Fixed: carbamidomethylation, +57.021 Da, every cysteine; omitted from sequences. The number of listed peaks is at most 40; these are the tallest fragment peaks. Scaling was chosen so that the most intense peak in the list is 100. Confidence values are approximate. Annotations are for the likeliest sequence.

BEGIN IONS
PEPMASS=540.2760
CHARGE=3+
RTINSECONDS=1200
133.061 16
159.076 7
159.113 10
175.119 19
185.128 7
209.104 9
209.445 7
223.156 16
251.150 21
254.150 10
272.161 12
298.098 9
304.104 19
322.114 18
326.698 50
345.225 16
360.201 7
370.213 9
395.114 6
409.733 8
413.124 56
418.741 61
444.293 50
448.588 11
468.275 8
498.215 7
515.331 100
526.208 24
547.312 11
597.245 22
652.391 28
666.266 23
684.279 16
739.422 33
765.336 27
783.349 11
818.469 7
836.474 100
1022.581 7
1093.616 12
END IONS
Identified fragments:
175.119 y(1)
345.225 y(3)
444.293 y(4)
515.331 y(5)
652.391 y(6)
326.698 y(6)(2+)
739.422 y(7)
370.213 y(7)(2+)
836.474 y(8)
418.741 y(8)(2+)
468.275 y(9)(2+)
1022.581 y(10)
1093.616 y(11)
547.312 y(11)(2+)
448.588 y(13)(3+)
413.124 b(3)
526.208 b(4)
597.245 b(5)
684.279 b(6)
783.349 b(7)
818.469 y(8)-H2O
409.733 y(8)-H2O(2+)
395.114 b(3)-H2O
666.266 b(6)-H2O
765.336 b(7)-H2O
498.215 a(4)
159.076 int AS
185.128 int LA
209.104 int HA
223.156 int HL-CO
251.150 int HL
254.150 int LAS-H2O
272.161 int LAS
298.098 int CH
Sequence: DCHLASVPSHAVVAR
Confidence: 99%
Close rivals: nothing close
Modified residues: only the fixed ones
Precursor error: +1.0 ppm
Bond coverage: 12 of 14
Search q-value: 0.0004

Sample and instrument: The sample analysed here came from Ursus arctos arctos. Enzyme: trypsin. Fragmentation was carried out by HCD, with Q Exactive HF as the instrument.